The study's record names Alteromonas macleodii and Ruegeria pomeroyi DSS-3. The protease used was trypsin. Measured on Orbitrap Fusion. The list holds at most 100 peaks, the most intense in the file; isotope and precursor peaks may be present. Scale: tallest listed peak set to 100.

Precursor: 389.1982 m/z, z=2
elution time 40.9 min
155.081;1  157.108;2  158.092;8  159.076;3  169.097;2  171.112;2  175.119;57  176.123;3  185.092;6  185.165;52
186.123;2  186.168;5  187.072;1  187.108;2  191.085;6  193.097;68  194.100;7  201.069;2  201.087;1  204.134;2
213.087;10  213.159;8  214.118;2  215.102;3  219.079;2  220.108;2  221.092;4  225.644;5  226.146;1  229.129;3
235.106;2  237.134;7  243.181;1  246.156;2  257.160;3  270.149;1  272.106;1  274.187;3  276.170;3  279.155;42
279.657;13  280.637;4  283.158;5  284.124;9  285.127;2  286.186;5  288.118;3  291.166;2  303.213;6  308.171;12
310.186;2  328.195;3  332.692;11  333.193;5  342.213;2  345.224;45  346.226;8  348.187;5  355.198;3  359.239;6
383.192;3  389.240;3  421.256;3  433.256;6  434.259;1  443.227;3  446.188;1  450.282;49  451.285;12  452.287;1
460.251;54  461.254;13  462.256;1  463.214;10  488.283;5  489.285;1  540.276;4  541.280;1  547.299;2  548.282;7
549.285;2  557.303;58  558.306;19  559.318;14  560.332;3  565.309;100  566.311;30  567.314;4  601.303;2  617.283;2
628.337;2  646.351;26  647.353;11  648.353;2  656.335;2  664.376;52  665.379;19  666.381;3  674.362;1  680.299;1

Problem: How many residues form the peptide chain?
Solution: Number of residues: 7.

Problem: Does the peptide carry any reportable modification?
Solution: No reportable modification.

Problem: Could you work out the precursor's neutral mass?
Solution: Computed: 776.382 Da. Method: (m/z − 1.00728) × 2.

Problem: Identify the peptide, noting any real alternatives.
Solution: MSAELAR
Match confidence: 98%

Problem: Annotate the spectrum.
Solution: 175.119 (y1) | 246.156 (y2) | 359.239 (y3) | 488.283 (y4) | 559.318 (y5) | 646.351 (y6) | 219.079 (b2) | 157.108 (y1-H2O) | 158.092 (y1-NH3) | 229.129 (y2-NH3) | 342.213 (y3-NH3) | 628.337 (y6-H2O) | 201.069 (b2-H2O) | 272.106 (b3-H2O) | 191.085 (a2) | 176.123 (y1+i) | 489.285 (y4+i) | 647.353 (y6+i) | 648.353 (y6+2i)

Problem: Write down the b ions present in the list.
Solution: b2.

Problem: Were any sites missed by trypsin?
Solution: None present.

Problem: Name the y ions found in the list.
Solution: y1, y2, y3, y4, y5 and y6.